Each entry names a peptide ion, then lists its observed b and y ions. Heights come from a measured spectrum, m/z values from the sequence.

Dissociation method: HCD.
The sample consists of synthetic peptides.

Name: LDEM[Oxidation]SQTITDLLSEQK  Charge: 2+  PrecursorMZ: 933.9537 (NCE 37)
147.113 56 y1+
229.118 82 b2+
275.171 44 y2+
358.161 48 b3+
491.246 100 y4+
604.330 29 y5+
717.414 23 y6+
832.441 20 y7+
933.489 76 y8+
1147.620 35 y10+

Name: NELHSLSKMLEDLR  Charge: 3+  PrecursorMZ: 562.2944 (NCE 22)
175.119 2 y1+
244.093 21 b2+
288.203 71 y2+
357.177 8 b3+
388.702 6 y6++
403.230 4 y3+
452.750 4 y7++
455.243 7 b8++
494.236 7 b4+
496.266 3 y8++
520.763 14 b9++
532.273 17 y4+
552.808 7 y9++
577.305 13 b10++
581.268 2 b5+
596.324 19 y10++
641.827 3 b11++
645.357 19 y5+
664.853 44 y11++
694.352 3 b6+
699.340 100 b12++
721.395 48 y12++
755.882 2 b13++
776.397 9 y6+
781.384 4 b7+
785.917 5 y13++
909.479 5 b8+

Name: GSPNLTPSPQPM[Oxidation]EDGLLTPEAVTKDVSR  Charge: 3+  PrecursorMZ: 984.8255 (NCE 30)
175.119 13 y1+
262.151 5 y2+
356.156 13 b4+
361.219 18 y3+
438.251 6 y8++
469.241 29 b5+
476.246 8 y4+
551.299 37 y10++
570.288 49 b6+
601.822 25 y11++
604.341 6 y5+
705.389 19 y6+
743.417 5 y14++
754.373 7 b8+
804.457 11 y7+
875.495 14 y8+
979.484 31 b10+
987.496 40 y18++
1100.052 33 y20++
1101.590 100 y10+
1143.568 12 y21++
1192.094 90 y22++
1202.638 34 y11+
1242.618 22 y23++
1315.722 14 y12+
1485.827 12 y14+

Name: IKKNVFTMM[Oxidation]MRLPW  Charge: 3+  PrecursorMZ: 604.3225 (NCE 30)
205.097 100 y1+
242.186 14 b2+
286.171 2 y4++
302.150 24 y2+
365.734 3 b6++
370.281 1 b3+
415.234 2 y3+
416.258 3 b7++
425.209 2 y6++
481.778 1 b8++
484.324 1 b4+
490.729 1 y7++
571.335 26 y4+
620.816 2 b10++
698.867 7 b11++
702.376 9 y5+
730.461 3 b6+
755.409 9 b12++
785.391 9 y12++
831.509 2 b7+
849.411 13 y6+
980.451 5 y7+
1081.499 3 y8+
1228.568 1 y9+